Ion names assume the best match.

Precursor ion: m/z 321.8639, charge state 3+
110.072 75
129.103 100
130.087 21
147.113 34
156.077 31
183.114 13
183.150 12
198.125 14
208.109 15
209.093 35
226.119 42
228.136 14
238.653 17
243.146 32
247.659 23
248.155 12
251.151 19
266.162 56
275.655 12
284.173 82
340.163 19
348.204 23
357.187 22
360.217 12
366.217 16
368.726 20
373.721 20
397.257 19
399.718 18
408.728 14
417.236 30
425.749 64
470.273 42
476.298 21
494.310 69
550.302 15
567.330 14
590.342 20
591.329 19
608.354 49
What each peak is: 110.07 -> Imm-H, 129.10 -> y1-18, 130.09 -> y1-17, 147.11 -> y1, 228.14 -> b2, 243.15 -> int(NK), 247.66 -> y4^2, 251.15 -> int(IH), 266.16 -> y2-18, 275.66 -> b5-17^2, 284.17 -> y2, 348.20 -> int(PIH), 357.19 -> int(NKN), 360.22 -> y6-17^2, 368.73 -> y6^2, 397.26 -> y3, 417.24 -> y7-17^2, 425.75 -> y7^2, 470.27 -> b4, 476.30 -> y4-18, 494.31 -> y4, 550.30 -> b5-17, 567.33 -> b5, 591.33 -> y5-17, 608.35 -> y5
Match: LNKNPIHK (firm)
Mods: none
Calculated mass: 962.5661 Da
Cleavages seen: 7 of 7
From protein: Leucine-rich repeat neuronal protein 1 (LRRN1, Q6UXK5)
Organism: Homo sapiens

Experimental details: The sample under study is from Homo sapiens. Fragmentation was carried out by HCD.